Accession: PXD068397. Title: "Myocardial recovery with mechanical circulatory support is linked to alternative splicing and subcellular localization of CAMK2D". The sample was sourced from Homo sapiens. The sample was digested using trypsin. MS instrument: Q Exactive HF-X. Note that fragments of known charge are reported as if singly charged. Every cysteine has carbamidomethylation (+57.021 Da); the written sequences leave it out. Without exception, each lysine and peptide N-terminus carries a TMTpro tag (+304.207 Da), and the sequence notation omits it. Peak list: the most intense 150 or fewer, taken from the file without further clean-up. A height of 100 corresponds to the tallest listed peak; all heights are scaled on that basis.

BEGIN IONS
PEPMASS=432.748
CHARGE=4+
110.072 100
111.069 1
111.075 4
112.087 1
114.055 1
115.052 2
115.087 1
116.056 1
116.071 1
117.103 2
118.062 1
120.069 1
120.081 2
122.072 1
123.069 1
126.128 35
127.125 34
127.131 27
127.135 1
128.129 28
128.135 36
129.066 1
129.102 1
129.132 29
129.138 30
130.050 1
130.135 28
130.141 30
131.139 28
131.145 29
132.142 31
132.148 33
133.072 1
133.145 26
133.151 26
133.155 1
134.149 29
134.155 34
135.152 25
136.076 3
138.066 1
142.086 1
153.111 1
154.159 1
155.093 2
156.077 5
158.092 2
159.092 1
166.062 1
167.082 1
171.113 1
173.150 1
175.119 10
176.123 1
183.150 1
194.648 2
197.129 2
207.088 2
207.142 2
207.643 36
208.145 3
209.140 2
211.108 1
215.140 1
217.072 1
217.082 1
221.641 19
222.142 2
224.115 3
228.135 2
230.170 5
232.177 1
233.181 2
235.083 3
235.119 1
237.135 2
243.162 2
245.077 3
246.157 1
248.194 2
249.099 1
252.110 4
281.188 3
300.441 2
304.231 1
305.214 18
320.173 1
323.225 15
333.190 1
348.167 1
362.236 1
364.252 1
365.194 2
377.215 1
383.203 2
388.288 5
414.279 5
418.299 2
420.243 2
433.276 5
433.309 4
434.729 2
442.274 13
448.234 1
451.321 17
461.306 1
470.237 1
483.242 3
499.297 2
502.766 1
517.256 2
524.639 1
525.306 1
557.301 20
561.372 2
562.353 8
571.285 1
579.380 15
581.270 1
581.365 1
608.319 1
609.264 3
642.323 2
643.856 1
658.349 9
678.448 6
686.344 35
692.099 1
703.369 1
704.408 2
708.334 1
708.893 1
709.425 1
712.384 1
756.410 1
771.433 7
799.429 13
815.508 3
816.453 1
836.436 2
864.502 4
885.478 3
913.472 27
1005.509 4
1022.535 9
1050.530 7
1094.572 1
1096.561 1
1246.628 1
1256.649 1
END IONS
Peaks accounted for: y1 (451.321) | y2 (579.380) | y3 (678.448) | y4 (815.508) | y8++ (643.856) | b1 (442.274) | b1++ (221.641) | b2 (557.301) | b3 (686.344) | b4 (799.429) | b5 (913.472) | b6 (1050.530) | y1-H2O (433.309) | y2-H2O (561.372) | y2-NH3 (562.353) | b5-H2O++ (448.234) | b6-NH3++ (517.256) | a1 (414.279) | a3 (658.349) | a4 (771.433) | a5 (885.478) | a6 (1022.535) | internal HV-CO (209.140) | internal DE-CO (217.082) | internal NH-CO (224.115) | internal IN (228.135) | internal HV (237.135) | internal DE (245.077) | internal NH (252.110) | internal INH (365.194) | immonium H (110.072) | cleaved tag (305.214) | reporter (126.128) | reporter (127.125) | reporter (127.131) | reporter (127.135) | reporter (128.129) | reporter (128.135) | reporter (129.132) | reporter (129.138) | reporter (130.135) | reporter (130.141) | reporter (131.139) | reporter (131.145) | reporter (132.142) | reporter (132.148) | reporter (133.145) | reporter (133.151) | reporter (133.155) | reporter (134.149) | reporter (134.155) | reporter (135.152) | immonium H iso1 (111.075) | b1++ iso1 (222.142)
Proposed peptide: HDEINHVQK
Confidence: very high
Modifications: only the fixed ones | Elemental formula: C63[13C]14H124N18[15N]4O22 | Monoisotopic mass: 1726.9612 Da | Matched intensity: 82% | Protein's organism: Homo sapiens | Stretches of unproven order: none